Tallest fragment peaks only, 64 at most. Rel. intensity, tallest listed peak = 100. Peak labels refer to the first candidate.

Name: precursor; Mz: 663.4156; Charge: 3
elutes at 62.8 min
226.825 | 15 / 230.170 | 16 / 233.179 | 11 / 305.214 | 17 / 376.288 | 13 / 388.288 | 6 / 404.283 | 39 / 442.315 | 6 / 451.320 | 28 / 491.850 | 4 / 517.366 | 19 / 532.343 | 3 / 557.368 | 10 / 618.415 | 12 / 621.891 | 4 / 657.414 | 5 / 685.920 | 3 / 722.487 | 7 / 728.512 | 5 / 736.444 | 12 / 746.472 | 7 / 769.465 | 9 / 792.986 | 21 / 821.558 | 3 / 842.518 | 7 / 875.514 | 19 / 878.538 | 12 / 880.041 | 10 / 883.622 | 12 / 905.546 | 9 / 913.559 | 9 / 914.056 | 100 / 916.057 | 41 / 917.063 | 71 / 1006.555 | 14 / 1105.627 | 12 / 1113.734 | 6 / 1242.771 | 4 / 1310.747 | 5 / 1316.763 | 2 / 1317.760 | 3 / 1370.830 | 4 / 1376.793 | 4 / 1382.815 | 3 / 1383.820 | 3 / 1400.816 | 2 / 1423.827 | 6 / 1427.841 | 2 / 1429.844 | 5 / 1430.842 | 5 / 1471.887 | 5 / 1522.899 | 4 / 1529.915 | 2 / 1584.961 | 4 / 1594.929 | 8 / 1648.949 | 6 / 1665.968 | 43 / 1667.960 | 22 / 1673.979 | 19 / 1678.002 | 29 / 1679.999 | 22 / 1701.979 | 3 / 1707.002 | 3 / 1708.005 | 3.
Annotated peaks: y1 +K[+304.2071] at 451.32 | y2 +K[+304.2071] at 883.62 | y2++ at 442.32 | y3++ +V at 491.85 | y4 +M at 1113.73 | y4++ at 557.37 | y5 +E at 1242.77 | y5++ at 621.89 | y6 +Q at 1370.83 | y6++ at 685.92 | y7 +T at 1471.89 | y7++ at 736.44 | y8 +L at 1584.96 | y8++ at 792.99 | b1 +[+304.2071]-V at 404.28 | b2 +L at 517.37 | b3 +T at 618.42 | b4 +Q at 746.47 | b5 +E at 875.51 | b6 +M at 1006.56 | b7 +V at 1105.63 | b8++ +K[+304.2071] at 769.47 | a1 at 376.29 | parent-H2O+++ at 657.41 | whole tag at 305.21
Call: [+304.2071]-VLTQEMVK[+304.2071]K[+304.2071]
Posterior probability: 0.99
Molecular formula: C71[13C]21H161N15[15N]6O23S; Bonds covered: 8 of 8; Precursor neutral mass: 1987.225 Da; Order taken from the database: none

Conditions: Digestion: trypsin. Acquisition instrument: Orbitrap Fusion Lumos.